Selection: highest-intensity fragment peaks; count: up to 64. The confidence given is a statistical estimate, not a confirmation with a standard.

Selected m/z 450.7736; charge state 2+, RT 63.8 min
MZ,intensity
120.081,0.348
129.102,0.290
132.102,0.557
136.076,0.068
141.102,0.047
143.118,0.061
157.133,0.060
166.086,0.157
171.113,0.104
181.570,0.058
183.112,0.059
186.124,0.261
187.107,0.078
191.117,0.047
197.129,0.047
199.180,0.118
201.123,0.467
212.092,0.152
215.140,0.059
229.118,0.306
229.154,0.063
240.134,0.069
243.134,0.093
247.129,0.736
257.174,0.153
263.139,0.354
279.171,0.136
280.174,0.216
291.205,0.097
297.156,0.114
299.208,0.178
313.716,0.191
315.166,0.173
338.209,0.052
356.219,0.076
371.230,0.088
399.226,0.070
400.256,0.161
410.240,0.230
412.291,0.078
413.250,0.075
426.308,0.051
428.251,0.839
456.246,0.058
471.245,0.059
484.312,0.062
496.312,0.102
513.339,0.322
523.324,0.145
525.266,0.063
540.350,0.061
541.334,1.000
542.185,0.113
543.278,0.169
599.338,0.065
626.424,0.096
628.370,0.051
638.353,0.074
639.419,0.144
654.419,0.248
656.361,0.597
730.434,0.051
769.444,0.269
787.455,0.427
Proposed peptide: IGKEIIDL (confidence 0.99)
Modified residues: none
Elemental formula: C41H73N9O13
Monoisotopic mass: 899.5328 Da
Mass error: -0.2 ppm
Bonds covered: 7 of 7
Fragment ions: 132.102 = y1, 247.129 = y2, 730.434 = y6, 787.455 = y7, 171.113 = b2, 299.208 = b3, 428.251 = b4, 541.334 = b5, 654.419 = b6, 769.444 = b7, 229.118 = y2-H2O, 410.240 = b4-H2O, 523.324 = b5-H2O, 143.118 = a2, 400.256 = a4, 513.339 = a5, 626.424 = a6, 186.124 = int GK, 215.140 = int EI-CO, 243.134 = int EI, 297.156 = int GKE-H2O, 315.166 = int GKE, 338.209 = int EII-H2O, 356.219 = int EII, 371.230 = int KEI, 471.245 = int EIID, 484.312 = int KEII

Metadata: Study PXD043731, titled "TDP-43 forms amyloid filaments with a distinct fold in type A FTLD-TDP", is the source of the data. Organism(s): Homo sapiens. The protease used was chymotrypsin. The measurements used Orbitrap Eclipse as the mass spectrometer and HCD for fragmentation.